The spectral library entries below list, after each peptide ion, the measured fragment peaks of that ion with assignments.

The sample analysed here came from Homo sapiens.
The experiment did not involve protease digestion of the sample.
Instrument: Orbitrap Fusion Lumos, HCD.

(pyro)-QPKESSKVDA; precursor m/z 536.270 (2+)
118.086: 29, 129.102: 270, 149.045: 128, 155.081: 34, 167.055: 89, 178.215: 47
187.071: 43 "y2-H2O", 189.087: 31, 205.082: 115 "y2", 209.092: 31 "b2", 215.102: 51, 221.084: 54
223.064: 29, 229.118: 60, 239.094: 38, 242.113: 40, 281.051: 267, 299.062: 1000
299.082: 29, 341.017: 35, 344.977: 51, 359.028: 145, 413.269: 78, 415.037: 400
420.235: 84, 425.228: 131 "b8-H2O(2+)", 434.232: 222 "b8(2+)", 463.793: 38, 466.230: 69 "b4", 469.277: 54
472.283: 35, 477.790: 281, 486.796: 102, 491.745: 304 "b9(2+)", 500.290: 36, 500.751: 138
500.790: 49, 503.107: 198, 513.327: 45, 513.687: 38, 526.805: 33, 527.263: 48 "parent-H2O(2+)"
527.327: 45, 527.818: 184, 553.262: 32 "b5", 606.311: 73 "y6", 620.313: 53, 622.283: 35 "b6-H2O"
640.294: 65 "b6", 642.331: 68, 642.669: 51, 643.003: 40, 652.336: 30, 657.321: 52
696.489: 52, 735.351: 51 "y7", 768.389: 205 "b7", 825.530: 49, 830.475: 142, 849.444: 36 "b8-H2O"
867.460: 104 "b8", 914.507: 41, 943.554: 130, 954.570: 36
Assignment confidence: high, 99%

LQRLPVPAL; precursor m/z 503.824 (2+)
110.071: 44, 118.086: 136, 120.081: 158, 129.102: 65, 132.102: 80 "y1", 133.086: 432
136.076: 69, 141.102: 127, 143.118: 314, 147.102: 49, 149.045: 78, 159.092: 500
159.112: 58, 166.086: 50, 167.056: 47, 169.097: 251, 170.060: 60, 171.113: 75
173.128: 234, 177.112: 157, 187.107: 119, 201.123: 144, 203.139: 54 "y2", 205.118: 292
221.139: 45, 267.108: 56, 281.052: 88, 299.061: 205, 300.192: 422 "y3", 304.698: 89 "b5(2+)"
332.171: 56, 340.235: 48, 344.977: 53, 345.156: 59, 353.224: 52, 354.231: 51 "b6(2+)"
359.027: 60, 389.132: 50, 391.209: 79, 398.203: 244, 402.758: 103 "b7(2+)", 410.703: 269
415.036: 102, 419.216: 69, 460.686: 85, 486.315: 55, 487.313: 79, 502.215: 50
511.337: 51 "b4", 520.251: 122, 594.325: 192, 608.389: 44 "b5", 651.346: 438, 662.280: 42
679.462: 374 "a6", 684.320: 46, 702.332: 66, 706.331: 68, 707.456: 1000 "b6", 730.362: 41
765.499: 49 "y7", 836.354: 50, 837.426: 252, 875.547: 104 "b8"
Assignment confidence: high, 99%

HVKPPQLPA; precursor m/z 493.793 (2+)
110.071: 167 "imm H", 120.081: 51, 129.102: 113, 136.076: 45, 141.102: 28, 143.118: 26
159.113: 24, 173.129: 74, 185.165: 26, 187.108: 1000 "y2", 195.113: 24 "internal PP", 201.087: 31
209.140: 170 "a2", 211.144: 26 "internal LP", 226.118: 28 "internal PQ", 237.135: 181 "b2", 254.160: 27, 271.107: 25
284.160: 82, 288.685: 39, 295.175: 28, 300.192: 86 "y3", 323.172: 67 "internal PPQ", 335.686: 67 "b6-NH3(2+)"
336.256: 31, 339.203: 25 "internal PQL", 340.198: 28, 344.200: 99 "b6(2+)", 345.226: 176, 365.229: 37 "b3"
378.232: 143, 386.745: 252, 391.738: 34 "b7-H2O(2+)", 392.228: 161 "b7-NH3(2+)", 393.257: 34, 400.228: 66
400.743: 226 "b7(2+)", 408.261: 27, 436.255: 161 "internal PPQL", 449.270: 26 "b8(2+)", 457.734: 35, 485.281: 26 "parent-NH3(2+)"
485.776: 28, 519.330: 74, 564.350: 143, 571.333: 24, 573.316: 39, 589.345: 37
592.346: 23, 622.355: 108 "y6", 640.379: 46, 672.385: 29, 687.391: 54 "b6", 691.414: 44
703.422: 36, 750.451: 165 "y7", 772.485: 70 "a7", 782.472: 107 "b7-H2O", 783.462: 49, 785.507: 30
800.478: 463 "b7", 817.410: 35, 849.520: 81 "y8", 874.431: 27
Assignment confidence: high, 99%

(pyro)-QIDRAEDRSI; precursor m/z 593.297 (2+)
110.071: 31, 115.087: 25, 120.081: 59, 127.087: 49, 129.066: 24, 129.102: 206
130.065: 20, 132.102: 37 "y1", 136.062: 23, 136.076: 42, 141.102: 21, 143.082: 19
143.118: 20, 145.097: 24, 152.057: 31, 155.082: 50, 157.134: 23, 159.076: 29
171.077: 71, 173.128: 32, 178.216: 32, 182.081: 23, 187.071: 29, 187.108: 20
195.087: 29, 197.129: 44 "a2", 200.103: 21, 201.123: 31 "y2-H2O", 212.103: 20, 219.134: 39 "y2"
226.119: 48, 226.155: 32, 240.135: 23, 242.114: 21, 255.108: 61, 262.151: 20
355.070: 46, 367.183: 29, 375.235: 146 "y3", 423.725: 202 "y7(2+)", 479.227: 24 "b4-NH3", 484.233: 102 "b8(2+)"
490.263: 102 "y4", 493.239: 45, 496.254: 34 "b4", 527.322: 23, 527.750: 41 "b9(2+)", 536.325: 34
536.755: 1000, 550.263: 27 "b5-NH3", 563.776: 26, 565.319: 37, 578.781: 23, 579.296: 97
584.290: 89 "parent-H2O(2+)", 619.303: 45 "y5", 668.339: 28 "a6", 690.342: 102 "y6", 696.331: 128 "b6", 811.358: 202 "b7"
925.440: 22, 944.448: 21 "y8-NH3", 950.437: 55 "b8-NH3", 1037.461: 54 "b9-NH3"
Assignment confidence: high, 99%